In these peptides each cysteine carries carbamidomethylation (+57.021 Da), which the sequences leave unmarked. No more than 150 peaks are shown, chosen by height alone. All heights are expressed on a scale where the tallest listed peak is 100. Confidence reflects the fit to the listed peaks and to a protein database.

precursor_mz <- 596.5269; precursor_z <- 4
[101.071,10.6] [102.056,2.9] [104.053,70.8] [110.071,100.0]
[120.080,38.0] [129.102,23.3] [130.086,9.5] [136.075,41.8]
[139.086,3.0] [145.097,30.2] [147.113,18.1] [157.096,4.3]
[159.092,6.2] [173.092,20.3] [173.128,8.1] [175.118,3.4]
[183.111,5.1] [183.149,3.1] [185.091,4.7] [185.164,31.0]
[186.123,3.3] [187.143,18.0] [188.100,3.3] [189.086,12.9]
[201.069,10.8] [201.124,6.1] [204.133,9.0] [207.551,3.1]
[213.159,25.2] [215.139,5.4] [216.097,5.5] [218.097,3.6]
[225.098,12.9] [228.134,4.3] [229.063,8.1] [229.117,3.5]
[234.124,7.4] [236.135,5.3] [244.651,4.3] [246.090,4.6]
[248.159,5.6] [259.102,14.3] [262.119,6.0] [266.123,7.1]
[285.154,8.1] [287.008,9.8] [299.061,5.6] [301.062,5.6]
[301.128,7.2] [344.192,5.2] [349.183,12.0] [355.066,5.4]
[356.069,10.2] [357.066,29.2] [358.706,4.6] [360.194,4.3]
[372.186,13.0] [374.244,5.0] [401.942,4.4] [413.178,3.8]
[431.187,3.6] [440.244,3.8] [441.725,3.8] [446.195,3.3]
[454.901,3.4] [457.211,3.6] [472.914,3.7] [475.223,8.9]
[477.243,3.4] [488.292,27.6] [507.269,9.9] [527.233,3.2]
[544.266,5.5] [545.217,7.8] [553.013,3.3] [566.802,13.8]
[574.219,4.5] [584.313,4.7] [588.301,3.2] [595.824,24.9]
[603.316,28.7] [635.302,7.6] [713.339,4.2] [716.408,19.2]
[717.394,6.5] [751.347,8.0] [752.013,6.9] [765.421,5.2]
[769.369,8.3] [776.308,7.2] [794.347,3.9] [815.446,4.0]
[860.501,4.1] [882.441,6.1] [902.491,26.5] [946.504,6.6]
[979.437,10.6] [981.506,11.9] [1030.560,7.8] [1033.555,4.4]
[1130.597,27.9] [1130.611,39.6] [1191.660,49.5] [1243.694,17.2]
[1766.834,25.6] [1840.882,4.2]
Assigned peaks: none
Proposed sequence: no reliable match
Precursor neutral mass: 2382.078 Da

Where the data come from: Biological source: Saccharomycopsis capsularis. Conditions of this sample: strain: NRRL Y-17639; genotype: tRNA-Leu(CAG) deletion; material: cells; treatment: sporulation condition; medium: YM agar; time: 24 days at 25 °C. The peptides come from proteins digested with trypsin. MS instrument: Q Exactive. These are deconvoluted peaks, so an ion of higher charge, the precursor included, can appear at its 1+ m/z.